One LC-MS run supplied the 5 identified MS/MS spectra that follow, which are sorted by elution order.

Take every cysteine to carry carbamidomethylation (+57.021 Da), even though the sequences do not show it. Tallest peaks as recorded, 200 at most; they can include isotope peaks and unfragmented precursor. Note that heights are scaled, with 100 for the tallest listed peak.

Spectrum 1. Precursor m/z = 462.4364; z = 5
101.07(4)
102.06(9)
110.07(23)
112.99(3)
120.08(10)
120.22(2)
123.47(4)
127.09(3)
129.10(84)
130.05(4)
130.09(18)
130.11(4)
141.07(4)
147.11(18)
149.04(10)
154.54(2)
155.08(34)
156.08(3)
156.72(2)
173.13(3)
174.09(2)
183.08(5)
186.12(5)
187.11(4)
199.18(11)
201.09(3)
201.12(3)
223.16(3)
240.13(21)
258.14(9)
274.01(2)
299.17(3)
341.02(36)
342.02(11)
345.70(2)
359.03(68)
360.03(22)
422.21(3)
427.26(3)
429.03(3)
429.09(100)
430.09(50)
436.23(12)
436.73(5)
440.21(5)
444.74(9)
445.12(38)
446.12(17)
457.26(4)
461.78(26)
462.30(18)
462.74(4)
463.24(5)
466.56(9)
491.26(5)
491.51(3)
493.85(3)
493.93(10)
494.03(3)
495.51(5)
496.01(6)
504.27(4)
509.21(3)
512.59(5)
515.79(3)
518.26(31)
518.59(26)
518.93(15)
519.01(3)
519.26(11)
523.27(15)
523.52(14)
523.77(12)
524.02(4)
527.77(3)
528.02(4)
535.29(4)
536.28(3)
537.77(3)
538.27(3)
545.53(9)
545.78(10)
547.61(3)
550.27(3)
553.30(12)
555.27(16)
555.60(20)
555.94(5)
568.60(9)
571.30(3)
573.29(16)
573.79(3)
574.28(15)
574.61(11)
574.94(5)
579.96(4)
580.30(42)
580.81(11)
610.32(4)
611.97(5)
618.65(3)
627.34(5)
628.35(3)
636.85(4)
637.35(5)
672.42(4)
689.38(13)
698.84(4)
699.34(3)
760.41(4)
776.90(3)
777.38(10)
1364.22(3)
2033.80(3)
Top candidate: EAEKLGQGVNHAADQAGKEVEK, high, 99%
PTMs: none | Protein: Suprabasin (SBSN, Q6UWP8)
Annotated peaks:
147.11 y1+ +K
504.27 y4+ +EVE
689.38 y6+ +GK
760.41 y7+ +A
444.74 y8++ +Q
537.77 y10++ +AD
573.29 y11++ +A
698.84 y13++ +NH
776.90 y15++ +GV
518.26 y15+++
579.96 y17+++ +GQ
201.09 b2+ +EA
571.30 b5+ +EKL
129.10 y1-H2O+
130.09 y1-NH3+
258.14 y2-H2O+
436.23 y8-NH3++
183.08 b2-H2O+
440.21 b4-H2O+
553.30 b5-H2O+
610.32 b6-H2O+
102.06 a1+
101.07 imm Q
110.07 imm H
130.11 y1-H2O+ M+1
518.59 y15+++ M+1
518.93 y15+++ M+2
519.26 y15+++ M+3
538.27 y10++ M+1
573.79 y11++ M+1

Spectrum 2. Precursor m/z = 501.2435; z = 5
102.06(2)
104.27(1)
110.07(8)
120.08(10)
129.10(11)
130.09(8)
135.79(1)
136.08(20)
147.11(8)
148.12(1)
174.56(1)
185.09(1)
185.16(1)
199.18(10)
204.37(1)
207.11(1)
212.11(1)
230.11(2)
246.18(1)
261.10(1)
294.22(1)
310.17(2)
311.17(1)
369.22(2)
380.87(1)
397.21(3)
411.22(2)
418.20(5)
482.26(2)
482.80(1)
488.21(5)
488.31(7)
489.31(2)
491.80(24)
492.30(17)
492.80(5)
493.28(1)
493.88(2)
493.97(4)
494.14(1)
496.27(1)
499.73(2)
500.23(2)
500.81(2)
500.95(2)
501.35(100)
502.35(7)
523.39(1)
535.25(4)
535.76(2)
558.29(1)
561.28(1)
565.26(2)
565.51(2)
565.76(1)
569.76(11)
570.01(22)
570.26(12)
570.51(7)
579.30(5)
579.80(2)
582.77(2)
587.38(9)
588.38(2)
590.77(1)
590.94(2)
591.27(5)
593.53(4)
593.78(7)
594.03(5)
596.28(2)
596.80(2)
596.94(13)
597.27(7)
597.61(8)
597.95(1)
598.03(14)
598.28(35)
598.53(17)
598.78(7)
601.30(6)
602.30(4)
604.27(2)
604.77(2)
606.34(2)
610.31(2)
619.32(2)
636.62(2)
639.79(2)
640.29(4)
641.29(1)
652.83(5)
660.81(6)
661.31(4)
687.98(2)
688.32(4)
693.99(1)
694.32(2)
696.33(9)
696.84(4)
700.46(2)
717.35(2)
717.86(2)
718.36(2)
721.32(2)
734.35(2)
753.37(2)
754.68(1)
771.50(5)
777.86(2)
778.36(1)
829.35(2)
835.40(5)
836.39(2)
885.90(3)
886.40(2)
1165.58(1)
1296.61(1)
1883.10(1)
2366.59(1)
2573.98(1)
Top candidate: LLDRTDSREAFEAYTDHATYK, high, 99%
PTMs: none | Protein: Plexin-B2 (PLXNB2, O15031)
Annotated peaks:
147.11 y1+ +K
411.22 y3+ +TY
482.26 y4+ +A
619.32 y5+ +H
207.11 y5+++
734.35 y6+ +D
835.40 y7+ +T
418.20 y7++
535.25 y9++ +AY
596.94 y15+++
579.30 b10++
652.83 b11++ +F
717.35 b12++ +E
129.10 y1-H2O+
130.09 y1-NH3+
590.77 y10-H2O++
885.90 y15-H2O++
199.18 a2+
488.21 int(DRTD)
102.06 imm E
110.07 imm H
120.08 imm F
136.08 imm Y
148.12 y1+ M+1
535.76 y9++ M+1
579.80 b10++ M+1
597.27 y15+++ M+1
597.61 y15+++ M+2
597.95 y15+++ M+3
717.86 b12++ M+1
718.36 b12++ M+2
836.39 y7+ M+1
886.40 y15-H2O++ M+1

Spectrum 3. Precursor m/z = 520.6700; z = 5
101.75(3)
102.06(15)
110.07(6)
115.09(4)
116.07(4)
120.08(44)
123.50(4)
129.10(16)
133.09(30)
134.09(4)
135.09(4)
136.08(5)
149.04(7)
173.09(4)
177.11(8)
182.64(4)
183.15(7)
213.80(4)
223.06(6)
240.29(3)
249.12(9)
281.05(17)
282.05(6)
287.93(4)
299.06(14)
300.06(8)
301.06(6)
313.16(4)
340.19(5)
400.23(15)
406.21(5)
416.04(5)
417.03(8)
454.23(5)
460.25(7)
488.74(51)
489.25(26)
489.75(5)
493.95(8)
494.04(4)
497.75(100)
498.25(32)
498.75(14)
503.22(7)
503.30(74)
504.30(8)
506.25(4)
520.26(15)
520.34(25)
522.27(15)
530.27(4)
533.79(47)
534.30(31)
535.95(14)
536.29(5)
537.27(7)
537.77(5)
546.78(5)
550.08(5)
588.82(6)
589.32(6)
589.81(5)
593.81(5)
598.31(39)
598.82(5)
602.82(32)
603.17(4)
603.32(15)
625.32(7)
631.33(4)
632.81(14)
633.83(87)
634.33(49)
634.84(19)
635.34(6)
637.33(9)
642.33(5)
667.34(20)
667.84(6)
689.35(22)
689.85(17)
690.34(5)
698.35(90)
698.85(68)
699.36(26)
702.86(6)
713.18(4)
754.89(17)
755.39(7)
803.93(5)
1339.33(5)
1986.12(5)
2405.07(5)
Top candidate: KRDPPSEPSPLEAEFQRLPSYR, fairly high, 90%
PTMs: none | Protein: Receptor-type tyrosine-protein phosphatase C (PTPRC, P08575)
Annotated peaks:
460.25 y7++
533.79 y8++ +F
598.31 y9++ +E
633.83 y10++ +A
698.35 y11++ +E
754.89 y12++ +L
535.95 y13+++ +P
400.23 b3+ +KRD
454.23 b8++
497.75 b9++ +S
602.82 b11++ +PL
667.34 b12++ +E
702.86 b13++ +A
625.32 y10-NH3++
689.35 y11-H2O++
488.74 b9-H2O++
537.27 b10-H2O++
593.81 b11-H2O++
340.19 int(PLE)
102.06 imm E
120.08 imm F
136.08 imm Y
489.25 b9-H2O++ M+1
489.75 b9-H2O++ M+2
498.25 b9++ M+1
534.30 y8++ M+1
536.29 y13+++ M+1
537.77 b10-H2O++ M+1
598.82 y9++ M+1
603.32 b11++ M+1
634.33 y10++ M+1
634.84 y10++ M+2
635.34 y10++ M+3
667.84 b12++ M+1
689.85 y11-H2O++ M+1
690.34 y11-H2O++ M+2
698.85 y11++ M+1
699.36 y11++ M+2

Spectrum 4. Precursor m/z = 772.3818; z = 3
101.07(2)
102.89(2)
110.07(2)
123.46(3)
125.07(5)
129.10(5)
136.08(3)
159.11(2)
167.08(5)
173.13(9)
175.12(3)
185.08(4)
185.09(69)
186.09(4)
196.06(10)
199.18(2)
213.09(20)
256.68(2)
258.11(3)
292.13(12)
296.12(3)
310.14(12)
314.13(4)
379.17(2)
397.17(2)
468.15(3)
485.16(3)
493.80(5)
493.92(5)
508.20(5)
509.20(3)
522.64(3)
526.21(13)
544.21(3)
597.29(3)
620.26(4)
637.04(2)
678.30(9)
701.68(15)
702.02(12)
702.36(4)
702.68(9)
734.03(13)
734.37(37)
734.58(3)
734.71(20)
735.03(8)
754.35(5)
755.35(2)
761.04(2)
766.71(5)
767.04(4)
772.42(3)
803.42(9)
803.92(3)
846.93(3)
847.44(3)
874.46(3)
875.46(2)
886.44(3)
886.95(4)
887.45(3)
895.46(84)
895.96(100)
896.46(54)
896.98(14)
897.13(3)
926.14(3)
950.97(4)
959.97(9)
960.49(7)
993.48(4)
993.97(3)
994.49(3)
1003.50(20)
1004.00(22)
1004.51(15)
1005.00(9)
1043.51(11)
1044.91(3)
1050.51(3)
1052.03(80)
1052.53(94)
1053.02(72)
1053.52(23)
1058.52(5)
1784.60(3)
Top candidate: DPPSEPSPLEAEFQRLPSYR, fairly high, 90%
PTMs: none | Protein: Receptor-type tyrosine-protein phosphatase C (PTPRC, P08575)
Annotated peaks:
175.12 y1+ +R
803.42 y13++
846.93 y14++ +S
895.46 y15++ +P
959.97 y16++ +E
1003.50 y17++ +S
1052.03 y18++ +P
701.68 y18+++
213.09 b2+ +DP
310.14 b3+ +P
397.17 b4+ +S
526.21 b5+ +E
950.97 y16-H2O++
1043.51 y18-NH3++
292.13 b3-H2O+
508.20 b5-H2O+
185.09 a2+
766.71 prec-NH3+++
296.12 int(PSE-H2O)
314.13 int(PSE)
101.07 imm Q
136.08 imm Y
186.09 a2+ M+1
702.02 y18+++ M+1
702.36 y18+++ M+2
702.68 y18+++ M+3
767.04 prec-NH3+++ M+1
803.92 y13++ M+1
895.96 y15++ M+1
896.46 y15++ M+2
1004.00 y17++ M+1
1004.51 y17++ M+2
1052.53 y18++ M+1
1053.02 y18++ M+2
1053.52 y18++ M+3

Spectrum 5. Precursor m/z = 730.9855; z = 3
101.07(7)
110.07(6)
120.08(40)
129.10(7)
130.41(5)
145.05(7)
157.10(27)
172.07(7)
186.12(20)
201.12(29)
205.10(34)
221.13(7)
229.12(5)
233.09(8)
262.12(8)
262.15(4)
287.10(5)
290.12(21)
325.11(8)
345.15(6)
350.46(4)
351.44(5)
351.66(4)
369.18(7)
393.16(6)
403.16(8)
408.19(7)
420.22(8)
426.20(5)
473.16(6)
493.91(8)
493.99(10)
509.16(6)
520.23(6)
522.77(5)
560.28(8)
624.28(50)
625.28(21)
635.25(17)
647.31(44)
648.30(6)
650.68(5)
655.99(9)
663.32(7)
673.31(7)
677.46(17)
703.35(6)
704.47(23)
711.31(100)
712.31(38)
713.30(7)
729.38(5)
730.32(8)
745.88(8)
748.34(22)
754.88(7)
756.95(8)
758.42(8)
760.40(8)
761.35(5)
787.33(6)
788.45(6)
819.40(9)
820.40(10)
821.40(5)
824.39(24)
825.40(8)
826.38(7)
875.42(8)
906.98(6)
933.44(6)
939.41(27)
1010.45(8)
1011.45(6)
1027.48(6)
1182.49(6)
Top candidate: TMGMVDIFNGDADLSGM(ox)TGSR, high, 99%
PTMs: oxidation on M17 | Protein: Serpin B3 (SERPINB3, P29508)
Annotated peaks:
262.15 y2+ +SR
420.22 y4+ +TG
624.28 y6+ +GM(ox)
711.31 y7+ +S
824.39 y8+ +L
939.41 y9+ +D
1010.45 y10+ +A
1182.49 y12+ +GD
233.09 b2+ +TM
290.12 b3+ +G
635.25 b6+ +MVD
748.34 b7+ +I
560.28 y6-CH4SO+
647.31 y7-CH4SO+
875.42 y9-CH4SO+
713.30 y14-H2O++
205.10 a2+
262.12 a3+
172.07 int(NG)
201.12 int(LS)
229.12 int(DI)
287.10 int(NGD)
403.16 int(GMVD)
120.08 imm F
625.28 y6+ M+1
712.31 y7+ M+1
825.40 y8+ M+1

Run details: The specimen is from Homo sapiens. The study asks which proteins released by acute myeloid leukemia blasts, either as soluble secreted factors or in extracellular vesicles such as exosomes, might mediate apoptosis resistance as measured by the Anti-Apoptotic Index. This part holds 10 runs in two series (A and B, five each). Sample details: clinical group: acute myeloid leukemia; method: Q Exactive LC-MS/MS. The proteins underwent trypsin digestion. Fragment ions were generated by HCD.